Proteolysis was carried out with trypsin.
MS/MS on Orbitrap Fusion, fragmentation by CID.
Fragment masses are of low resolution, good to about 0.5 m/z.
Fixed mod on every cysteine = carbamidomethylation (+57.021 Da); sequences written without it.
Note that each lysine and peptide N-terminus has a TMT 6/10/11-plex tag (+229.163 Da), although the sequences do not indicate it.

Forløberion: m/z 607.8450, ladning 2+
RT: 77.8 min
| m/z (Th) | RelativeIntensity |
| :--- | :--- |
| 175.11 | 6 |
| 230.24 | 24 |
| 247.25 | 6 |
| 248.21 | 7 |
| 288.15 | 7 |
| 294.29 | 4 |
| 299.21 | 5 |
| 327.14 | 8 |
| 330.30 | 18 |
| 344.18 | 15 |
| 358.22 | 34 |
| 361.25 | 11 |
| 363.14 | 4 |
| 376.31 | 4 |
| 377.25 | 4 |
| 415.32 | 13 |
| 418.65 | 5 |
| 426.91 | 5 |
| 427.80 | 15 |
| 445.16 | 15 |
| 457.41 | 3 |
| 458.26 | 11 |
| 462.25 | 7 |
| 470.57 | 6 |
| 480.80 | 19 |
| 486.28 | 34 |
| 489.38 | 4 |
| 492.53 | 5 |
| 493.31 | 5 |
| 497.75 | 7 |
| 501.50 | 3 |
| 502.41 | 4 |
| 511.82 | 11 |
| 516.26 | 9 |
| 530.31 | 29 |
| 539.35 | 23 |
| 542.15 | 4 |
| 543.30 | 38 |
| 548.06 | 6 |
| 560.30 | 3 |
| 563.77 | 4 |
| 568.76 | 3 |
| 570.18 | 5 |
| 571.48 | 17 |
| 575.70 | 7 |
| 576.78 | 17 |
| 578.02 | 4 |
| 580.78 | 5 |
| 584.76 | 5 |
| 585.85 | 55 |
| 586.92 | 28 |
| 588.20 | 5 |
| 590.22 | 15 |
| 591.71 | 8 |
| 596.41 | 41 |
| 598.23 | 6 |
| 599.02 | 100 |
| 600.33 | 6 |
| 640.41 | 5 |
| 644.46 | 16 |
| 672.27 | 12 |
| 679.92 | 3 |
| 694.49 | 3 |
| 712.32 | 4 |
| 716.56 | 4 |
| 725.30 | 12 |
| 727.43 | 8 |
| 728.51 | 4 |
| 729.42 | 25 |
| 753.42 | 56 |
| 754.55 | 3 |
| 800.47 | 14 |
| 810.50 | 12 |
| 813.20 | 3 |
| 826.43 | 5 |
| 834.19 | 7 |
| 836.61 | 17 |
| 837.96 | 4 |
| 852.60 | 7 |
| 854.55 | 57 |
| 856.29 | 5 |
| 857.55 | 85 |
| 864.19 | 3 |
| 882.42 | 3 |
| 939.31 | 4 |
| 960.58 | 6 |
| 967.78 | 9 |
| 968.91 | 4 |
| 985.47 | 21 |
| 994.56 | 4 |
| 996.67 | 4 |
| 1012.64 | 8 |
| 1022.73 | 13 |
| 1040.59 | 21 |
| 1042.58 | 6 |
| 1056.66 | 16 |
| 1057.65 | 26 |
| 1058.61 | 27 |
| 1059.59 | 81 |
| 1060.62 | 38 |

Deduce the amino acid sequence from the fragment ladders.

Precursor at m/z 607.8450 and 2+, hence neutral mass 1213.675 Da.

The y series is read from the C-terminus and starts from water plus a proton (19.018):
y1 175.11: +156.09 = R
y2 361.25: +186.14 = W
y3 462.25: +101.00 = T
y5 672.27: +210.02 = a gap that fits L/I + P (order open)
y6 729.42: +57.15 = G
y7 800.47: +71.05 = A
y8 857.55: +57.08 = G
From the final y ion to the whole peptide (MH+): 357.13 = Q with the terminal +229.16

b ladder as read from the N-terminus, with a proton (1.007) as the base:
b1 358.22: +357.21 = Q with the terminal +229.16
b2 415.32: +57.10 = G
b3 486.28: +70.96 = A
b4 543.30: +57.02 = G
b5 640.41: +97.11 = P
b6 753.42: +113.01 = L/I
b7 854.55: +101.13 = T
b8 1040.59: +186.04 = W
Difference between MH+ less water and the last b ion: 156.08 = R

This spectrum was matched to QGAGPLTWR, which has a computed mass of 1213.677 Da. These steps cannot tell L from I.

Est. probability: 99%
Ion assignments:
ion	m/z
y1	175.11
a1	330.30
y2-NH3	344.18
b1	358.22
y2	361.25
b2	415.32
y3-NH3	445.16
a3	458.26
y3	462.25
b3	486.28
b4	543.30
prec-H2O²⁺	599.02
b5	640.41
y5	672.27
y6	729.42
b6	753.42
b6 isotope	754.55
y7	800.47
b7	854.55
y8	857.55
b8	1040.59